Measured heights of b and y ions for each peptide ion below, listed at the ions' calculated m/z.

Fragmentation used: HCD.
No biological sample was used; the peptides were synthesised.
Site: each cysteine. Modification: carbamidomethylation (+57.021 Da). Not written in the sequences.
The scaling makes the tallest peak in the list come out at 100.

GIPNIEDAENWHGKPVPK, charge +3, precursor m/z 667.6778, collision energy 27
171.113 / 12 b2
244.166 / 29 y2
440.287 / 5 y4
531.796 / 10 y9++
625.403 / 10 y6
631.836 / 15 y11++
689.349 / 25 y12++
753.870 / 62 y13++
810.399 / 45 b8
810.412 / 45 y14++
867.434 / 43 y15++
915.960 / 100 y16++

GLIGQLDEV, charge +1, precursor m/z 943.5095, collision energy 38
171.113 / 100 b2
247.129 / 7 y2
284.197 / 72 b3
341.218 / 33 b4
469.277 / 13 b5

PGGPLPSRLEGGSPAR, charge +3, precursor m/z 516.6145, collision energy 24
155.081 / 16 b2
175.119 / 2 y1
212.103 / 14 b3
309.156 / 2 b4
343.209 / 1 y3
381.716 / 1 b8++
422.240 / 10 b5
438.259 / 1 b9++
471.759 / 1 y9++
487.262 / 1 y5
502.780 / 8 b10++
515.275 / 2 y10++
531.291 / 1 b11++
544.284 / 7 y6
563.802 / 71 y11++
603.317 / 2 b13++
620.344 / 7 y12++
651.844 / 1 b14++
668.870 / 31 y13++
673.326 / 3 y7
687.362 / 2 b15++
697.381 / 58 y14++
725.892 / 100 y15++
786.410 / 1 y8

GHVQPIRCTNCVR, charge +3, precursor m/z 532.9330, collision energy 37
175.119 / 15 y1
195.088 / 83 b2
274.187 / 2 y2
294.156 / 15 b3
422.215 / 3 b4
434.218 / 2 y3
483.224 / 2 y7++
519.267 / 1 b5
539.766 / 2 y8++
548.261 / 4 y4
588.292 / 42 y9++
649.309 / 5 y5
652.322 / 47 y10++
701.856 / 100 y11++
809.339 / 9 y6
1175.577 / 1 y9

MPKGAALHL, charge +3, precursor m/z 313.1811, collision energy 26
132.102 / 10 y1
269.161 / 85 y2
355.221 / 31 y7++
382.245 / 16 y3
403.748 / 69 y8++
453.282 / 12 y4
524.319 / 6 y5
581.341 / 100 y6
709.436 / 47 y7

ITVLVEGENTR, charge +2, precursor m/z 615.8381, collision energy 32
175.119 / 6 y1
215.139 / 30 b2
276.167 / 3 y2
314.207 / 33 b3
353.162 / 1 y6++
390.210 / 10 y3
402.696 / 3 y7++
427.292 / 13 b4
459.238 / 2 y8++
508.772 / 1 y9++
519.252 / 5 y4
526.360 / 2 b5
576.274 / 64 y5
655.403 / 1 b6
705.316 / 97 y6
804.385 / 100 y7
917.469 / 72 y8
1016.537 / 38 y9
1117.585 / 12 y10

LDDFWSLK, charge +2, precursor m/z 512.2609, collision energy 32
147.113 / 12 y1
229.118 / 30 b2
260.197 / 11 y2
344.145 / 14 b3
347.229 / 31 y3
491.214 / 1 b4
533.308 / 24 y4
677.293 / 1 b5
680.377 / 25 y5
764.325 / 2 b6
795.404 / 67 y6
910.430 / 100 y7

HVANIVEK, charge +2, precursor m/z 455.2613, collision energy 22
147.113 / 39 y1
237.135 / 53 b2
276.155 / 35 y2
308.172 / 8 b3
317.687 / 12 b6++
535.299 / 26 b5
602.351 / 12 y5
634.367 / 46 b6
673.388 / 100 y6
763.410 / 44 b7
772.456 / 68 y7

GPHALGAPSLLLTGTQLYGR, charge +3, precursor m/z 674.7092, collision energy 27
155.081 / 7 b2
175.119 / 9 y1
232.140 / 21 y2
363.178 / 5 b4
369.201 / 3 y6++
394.706 / 6 b9++
395.204 / 22 y3
448.235 / 5 y8++
451.248 / 38 b10++
476.262 / 9 b5
504.777 / 4 y9++
507.790 / 59 b11++
508.288 / 53 y4
533.283 / 2 b6
561.319 / 3 y10++
564.332 / 17 b12++
604.320 / 21 b7
614.856 / 15 b13++
636.346 / 17 y5
643.367 / 2 b14++
693.891 / 3 b15++
701.373 / 3 b8
737.394 / 23 y6
788.405 / 14 b9
794.416 / 100 y7
814.462 / 3 b17++
830.475 / 3 y16++
895.463 / 100 y8
901.489 / 56 b10
1008.547 / 38 y9
1014.573 / 46 b11
1121.631 / 6 y10